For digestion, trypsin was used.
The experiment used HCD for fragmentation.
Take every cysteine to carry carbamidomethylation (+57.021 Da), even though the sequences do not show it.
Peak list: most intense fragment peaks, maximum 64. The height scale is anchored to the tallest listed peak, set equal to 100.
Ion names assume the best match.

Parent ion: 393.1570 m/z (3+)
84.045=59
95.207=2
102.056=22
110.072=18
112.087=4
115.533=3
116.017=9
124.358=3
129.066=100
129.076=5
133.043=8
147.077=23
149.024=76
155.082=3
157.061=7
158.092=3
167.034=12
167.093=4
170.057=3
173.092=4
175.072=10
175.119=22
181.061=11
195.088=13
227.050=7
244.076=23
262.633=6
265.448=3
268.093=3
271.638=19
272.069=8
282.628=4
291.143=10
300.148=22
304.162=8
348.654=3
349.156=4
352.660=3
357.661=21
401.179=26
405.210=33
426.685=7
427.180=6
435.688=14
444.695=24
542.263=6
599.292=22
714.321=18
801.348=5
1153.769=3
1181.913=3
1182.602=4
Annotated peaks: 175.119 = y1 | 304.162 = y2 | 405.210 = y3 | 542.263 = y4 | 271.638 = y4²⁺ | 599.292 = y5 | 300.148 = y5²⁺ | 714.321 = y6 | 357.661 = y6²⁺ | 801.348 = y7 | 401.179 = y7²⁺ | 444.695 = y8²⁺ | 158.092 = y1-NH3 | 262.633 = y4-H2O²⁺ | 291.143 = y5-H2O²⁺ | 348.654 = y6-H2O²⁺ | 435.688 = y8-H2O²⁺ | 272.069 = b2-H2O | 102.056 = a1 | 147.077 = int. SS-CO | 157.061 = int. SS-H2O | 167.093 = int. GH-CO | 175.072 = int. SS | 195.088 = int. GH | 84.045 = immonium E-H2O | 110.072 = immonium H | 112.087 = immonium R-NH3 | 133.043 = immonium C(cam)
Peptide: ECSSDGHTER
Est. probability: 99%
Elemental formula: C43H68N16O21S
Share of listed intensity explained: 60%
Cleavages seen: 8 of 9
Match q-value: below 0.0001
Observed mass: 1176.449 Da
Order not shown by the fragments: E1-C2